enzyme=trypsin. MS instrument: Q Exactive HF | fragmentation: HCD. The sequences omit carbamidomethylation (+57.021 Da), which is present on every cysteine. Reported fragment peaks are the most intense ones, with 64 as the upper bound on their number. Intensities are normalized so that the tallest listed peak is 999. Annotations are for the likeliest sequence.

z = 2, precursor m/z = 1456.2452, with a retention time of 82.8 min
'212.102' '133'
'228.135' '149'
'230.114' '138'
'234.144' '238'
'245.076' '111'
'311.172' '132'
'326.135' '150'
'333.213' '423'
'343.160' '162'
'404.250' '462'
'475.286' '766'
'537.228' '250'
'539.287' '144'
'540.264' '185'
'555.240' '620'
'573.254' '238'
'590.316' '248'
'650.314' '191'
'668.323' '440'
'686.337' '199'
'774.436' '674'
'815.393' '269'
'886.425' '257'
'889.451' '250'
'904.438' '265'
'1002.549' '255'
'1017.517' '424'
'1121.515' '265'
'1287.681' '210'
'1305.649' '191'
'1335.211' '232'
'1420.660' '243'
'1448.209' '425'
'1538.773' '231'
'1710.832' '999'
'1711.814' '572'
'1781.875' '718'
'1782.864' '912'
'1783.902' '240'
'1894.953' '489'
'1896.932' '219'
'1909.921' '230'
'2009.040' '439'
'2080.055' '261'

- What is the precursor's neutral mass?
  Neutral mass = 2 × (m/z − 1.00728) = 2910.476 Da.

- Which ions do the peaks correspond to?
  m/z 234.144: y2
m/z 333.213: y3
m/z 404.250: y4
m/z 475.286: y5
m/z 590.316: y6
m/z 774.436: y8
m/z 889.451: y9
m/z 1002.549: y10
m/z 1287.681: y13
m/z 1538.773: y15
m/z 1710.832: y17
m/z 1781.875: y18
m/z 1894.953: y19
m/z 245.076: b2
m/z 573.254: b5
m/z 686.337: b6
m/z 904.438: b8
m/z 1017.517: b9
m/z 1909.921: b18
m/z 326.135: b3-H2O
m/z 555.240: b5-H2O
m/z 668.323: b6-H2O
m/z 815.393: b7-H2O
m/z 886.425: b8-H2O
m/z 212.102: QT-H2O internal
m/z 228.135: VQ internal
m/z 230.114: QT internal
m/z 343.160: DVQ internal
m/z 1782.864: y18 isotope

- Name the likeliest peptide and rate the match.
  EDVQTLFALLAGDNHGLDIDALDAAVSK (prob. 0.99)

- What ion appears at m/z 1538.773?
  m/z 1538.773 is due to y15, that is, the last 15 residues (NHGLDIDALDAAVSK), charge 1+.

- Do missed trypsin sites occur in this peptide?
  None were missed.

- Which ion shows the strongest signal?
  The peak at m/z 1710.832 belongs to y17, i.e. the last 17 residues (GDNHGLDIDALDAAVSK), charge 1+.

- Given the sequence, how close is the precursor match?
  A theoretical m/z of 1456.2378 puts the error at +5.1 ppm.